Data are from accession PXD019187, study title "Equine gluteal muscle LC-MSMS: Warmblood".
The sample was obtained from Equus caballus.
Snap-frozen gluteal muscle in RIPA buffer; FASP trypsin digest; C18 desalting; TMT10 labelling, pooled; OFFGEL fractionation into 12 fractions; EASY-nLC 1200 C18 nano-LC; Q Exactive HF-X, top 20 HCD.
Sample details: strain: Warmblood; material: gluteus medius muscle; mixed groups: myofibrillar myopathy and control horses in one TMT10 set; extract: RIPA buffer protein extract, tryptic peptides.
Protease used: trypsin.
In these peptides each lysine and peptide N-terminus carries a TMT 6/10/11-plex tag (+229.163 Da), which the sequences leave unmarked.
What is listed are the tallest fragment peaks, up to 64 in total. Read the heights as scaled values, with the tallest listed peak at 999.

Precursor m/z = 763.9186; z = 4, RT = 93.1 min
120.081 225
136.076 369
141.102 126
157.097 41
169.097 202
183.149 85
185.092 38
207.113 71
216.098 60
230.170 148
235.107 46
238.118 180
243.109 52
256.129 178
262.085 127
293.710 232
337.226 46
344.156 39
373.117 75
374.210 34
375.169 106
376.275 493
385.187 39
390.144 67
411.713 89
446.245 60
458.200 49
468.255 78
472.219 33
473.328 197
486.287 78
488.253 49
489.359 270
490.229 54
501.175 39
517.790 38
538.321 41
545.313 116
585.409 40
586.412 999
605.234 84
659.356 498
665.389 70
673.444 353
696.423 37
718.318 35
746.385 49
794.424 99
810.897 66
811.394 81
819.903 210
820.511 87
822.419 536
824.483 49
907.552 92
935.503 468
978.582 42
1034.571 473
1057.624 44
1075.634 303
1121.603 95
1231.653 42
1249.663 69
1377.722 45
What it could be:
1) ESVNYLVSQQNM(+15.99)LLIPASFSPLK: 99%
Formula: C133[13C]8H228N30[15N]2O40S; Error: -8.8 ppm; Intensity explained: 84%; Backbone bonds with an ion: 17 of 22; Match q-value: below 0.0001; Measured neutral mass: 3051.645 Da; Order taken from the database: E1-S2, N11-I15
Identified fragments: Imm-F at 120.081 | Imm-Y at 136.076 | internal PA-CO at 141.102 | internal SP-CO at 157.097 | internal PA at 169.097 | internal SP at 185.092 | internal SF-CO at 207.113 | internal SQ at 216.098 | whole tag at 230.170 | internal SF at 235.107 | internal PAS-H2O at 238.118 | internal QN at 243.109 | internal PAS at 256.129 | internal NM(+15.99) at 262.085 | y3++ at 293.710 | y4++ at 337.226 | internal SQQ at 344.156 | internal M(+15.99)LL at 374.210 | internal NM(+15.99)L at 375.169 | y1 at 376.275 | internal QNM(+15.99) at 390.144 | b2 at 446.245 | internal SQQN at 458.200 | internal NM(+15.99)LL at 488.253 | y2 at 489.359 | internal PASFS at 490.229 | y8++ at 538.321 | b3 at 545.313 | y3 at 586.412 | b4 at 659.356 | y4 at 673.444 | a5 at 794.424 | y5 at 820.511 | b5 at 822.419 | y6 at 907.552 | b6 at 935.503 | y7 at 978.582 | b7 at 1034.571 | y8-H2O at 1057.624 | y8 at 1075.634 | b8 at 1121.603 | b9-H2O at 1231.653 | b9 at 1249.663 | b10 at 1377.722